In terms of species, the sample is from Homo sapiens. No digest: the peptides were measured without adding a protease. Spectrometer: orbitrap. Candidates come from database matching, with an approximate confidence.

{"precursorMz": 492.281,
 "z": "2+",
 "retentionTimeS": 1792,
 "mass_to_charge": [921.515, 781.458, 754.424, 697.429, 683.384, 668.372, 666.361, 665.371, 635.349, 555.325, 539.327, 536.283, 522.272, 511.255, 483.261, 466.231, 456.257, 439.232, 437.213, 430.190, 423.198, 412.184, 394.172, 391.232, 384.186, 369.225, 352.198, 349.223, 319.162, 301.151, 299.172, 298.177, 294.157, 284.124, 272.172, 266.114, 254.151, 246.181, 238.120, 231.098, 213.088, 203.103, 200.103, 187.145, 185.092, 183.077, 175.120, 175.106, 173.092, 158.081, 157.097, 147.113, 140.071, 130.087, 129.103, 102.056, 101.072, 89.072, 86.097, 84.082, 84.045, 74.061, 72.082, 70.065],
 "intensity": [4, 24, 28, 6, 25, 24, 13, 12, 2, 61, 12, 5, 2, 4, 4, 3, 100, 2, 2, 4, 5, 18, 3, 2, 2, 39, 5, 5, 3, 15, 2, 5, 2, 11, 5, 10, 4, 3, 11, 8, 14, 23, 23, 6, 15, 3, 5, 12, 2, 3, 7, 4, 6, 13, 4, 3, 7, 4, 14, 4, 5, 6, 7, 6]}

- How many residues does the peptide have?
  Number of residues: 9.

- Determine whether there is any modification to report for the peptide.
  None to report.

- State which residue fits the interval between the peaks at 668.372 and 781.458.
  The match is leucine or isoleucine (L/I): gap 113.086, residue mass 113.084.

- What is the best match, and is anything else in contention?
  TTIEGHVVK
Est. probability: 99%

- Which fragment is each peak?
  668.372: y6
781.458: y7
203.103: b2
185.092: b2-H2O
86.097: imm L/I
130.087: y1-NH3
539.327: y5
175.106: a2
72.082: imm V
74.061: a1
84.045: imm E-H2O
298.177: b3-H2O
423.198: int EGHV
129.103: y1-H2O
147.113: y1
84.082: imm K-NH3
246.181: y2
102.056: imm E
294.157: int GHV
437.213: int IEGH
391.232: y7²⁺
Probable co-eluting peptide: ETAQVSPPR, 2+, precursor 492.76. Ions: y1 175.120, b2 231.098, y2 272.172, y3 369.225, b4 430.190, y4 456.257, y5 555.325, y6 683.384, y7 754.424